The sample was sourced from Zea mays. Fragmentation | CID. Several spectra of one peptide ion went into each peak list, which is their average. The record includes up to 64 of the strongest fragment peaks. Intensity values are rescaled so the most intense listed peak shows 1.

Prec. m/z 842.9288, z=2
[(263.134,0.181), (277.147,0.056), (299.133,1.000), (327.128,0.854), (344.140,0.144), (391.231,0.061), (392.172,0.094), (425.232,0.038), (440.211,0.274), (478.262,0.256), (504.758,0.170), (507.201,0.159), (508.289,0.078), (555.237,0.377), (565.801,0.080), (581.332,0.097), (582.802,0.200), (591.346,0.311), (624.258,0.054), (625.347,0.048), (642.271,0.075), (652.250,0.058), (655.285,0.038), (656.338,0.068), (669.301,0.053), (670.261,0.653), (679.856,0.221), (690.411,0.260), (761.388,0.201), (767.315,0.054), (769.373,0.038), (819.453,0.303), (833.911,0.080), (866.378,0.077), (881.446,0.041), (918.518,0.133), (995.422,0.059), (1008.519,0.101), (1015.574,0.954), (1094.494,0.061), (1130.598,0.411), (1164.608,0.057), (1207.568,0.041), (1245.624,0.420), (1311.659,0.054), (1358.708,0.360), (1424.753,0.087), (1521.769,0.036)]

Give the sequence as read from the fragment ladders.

Precursor neutral mass is 1683.843 Da (m/z 842.9288, charge state 2+).

y series, read from the C-terminus, starting from water plus a proton (19.018):
y? 391.231: +372.213 = a gap, left open
y? 478.262: +87.031 = S
y? 591.346: +113.084 = L/I
y? 690.411: +99.065 = V
y? 819.453: +129.042 = E
y? 918.518: +99.065 = V
y? 1015.574: +97.056 = P
y? 1130.598: +115.024 = D
y? 1245.624: +115.026 = D
y? 1358.708: +113.084 = L/I
y? 1521.769: +163.061 = Y
Spacing between the final y ion and MH+: 163.08 = Y

b series | from N-terminus | start H+ (1.007):
b2 327.128: +326.121 = tentatively Y + Y
b3 440.211: +113.083 = L/I
b4 555.237: +115.026 = D
b5 670.261: +115.024 = D
b6 767.315: +97.054 = P
b7 866.378: +99.063 = V
b8 995.422: +129.044 = E
b9 1094.494: +99.072 = V
b10 1207.568: +113.074 = L/I

Sequence with mass gaps: YYLDDPVEVLS[gap 372.213]. L is written for L/I.

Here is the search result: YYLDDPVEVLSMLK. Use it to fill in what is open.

372.213 = MLK (calculated 372.220)
Total: 1683.843 Da calculated, 1683.843 Da from the precursor.

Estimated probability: 0.99
Ions assigned:
* 277.147 = int YL
* 299.133 = a2
* 327.128 = b2
* 344.140 = int LDD
* 391.231 = y3
* 392.172 = int YLD
* 425.232 = int PVEV
* 440.211 = b3
* 478.262 = y4
* 507.201 = int YLDD
* 508.289 = y9²⁺
* 555.237 = b4
* 565.801 = y10²⁺
* 591.346 = y5
* 625.347 = int PVEVLS
* 642.271 = a5
* 652.250 = b5-H2O
* 670.261 = b5
* 679.856 = y12²⁺
* 690.411 = y6
* 761.388 = y13²⁺
* 767.315 = b6
* 819.453 = y7
* 833.911 = precursor-H2O²⁺
* 866.378 = b7
* 918.518 = y8
* 995.422 = b8
* 1015.574 = y9
* 1094.494 = b9
* 1130.598 = y10
* 1207.568 = b10
* 1245.624 = y11
* 1358.708 = y12
* 1521.769 = y13